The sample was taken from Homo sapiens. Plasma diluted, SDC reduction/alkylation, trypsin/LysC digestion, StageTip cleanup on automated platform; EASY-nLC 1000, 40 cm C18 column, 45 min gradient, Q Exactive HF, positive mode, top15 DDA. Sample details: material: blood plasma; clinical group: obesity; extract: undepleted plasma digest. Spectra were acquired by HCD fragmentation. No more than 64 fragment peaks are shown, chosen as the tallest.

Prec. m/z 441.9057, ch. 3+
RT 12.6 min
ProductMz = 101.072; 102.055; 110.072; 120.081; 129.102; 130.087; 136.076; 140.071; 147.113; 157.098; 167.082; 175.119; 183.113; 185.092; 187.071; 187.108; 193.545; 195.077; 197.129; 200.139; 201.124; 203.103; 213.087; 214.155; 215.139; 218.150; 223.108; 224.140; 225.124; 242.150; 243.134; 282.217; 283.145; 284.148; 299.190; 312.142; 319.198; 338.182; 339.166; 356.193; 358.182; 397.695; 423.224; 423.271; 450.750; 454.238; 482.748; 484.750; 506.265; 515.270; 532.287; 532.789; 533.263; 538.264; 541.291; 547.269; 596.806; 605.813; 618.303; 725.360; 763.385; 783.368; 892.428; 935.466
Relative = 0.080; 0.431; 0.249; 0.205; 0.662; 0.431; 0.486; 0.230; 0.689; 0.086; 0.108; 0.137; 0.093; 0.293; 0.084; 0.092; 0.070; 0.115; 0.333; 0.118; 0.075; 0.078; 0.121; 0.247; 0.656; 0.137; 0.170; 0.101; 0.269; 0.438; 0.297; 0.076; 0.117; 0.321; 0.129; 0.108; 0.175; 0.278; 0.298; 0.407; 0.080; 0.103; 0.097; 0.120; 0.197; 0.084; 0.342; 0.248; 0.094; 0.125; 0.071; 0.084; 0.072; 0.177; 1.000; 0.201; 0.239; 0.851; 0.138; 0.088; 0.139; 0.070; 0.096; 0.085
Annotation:
147.113 y(1) +K
218.150 y(2) +A
319.198 y(3) +T
725.360 y(7)
484.750 y(9)++ +SR
541.291 y(10)++ +L
605.813 y(11)++ +E
243.134 b(2) +LE
129.102 y(1)-H2O
130.087 y(1)-NH3
200.139 y(2)-H2O
201.124 y(2)-NH3
532.287 y(10)-H2O++
596.806 y(11)-H2O++
225.124 b(2)-H2O
215.139 a(2)
102.055 immonium E
110.072 immonium H
532.789 y(10)-H2O++ 13C
Proposed sequence: LELSRPHGDTAK
ID confidence: 99%
Monoisotopic mass: 1322.6943 Da
Backbone bonds with an ion: 7 of 11
Taxon: Homo sapiens
Residues whose order the peaks leave open: S4-R5, P6-D9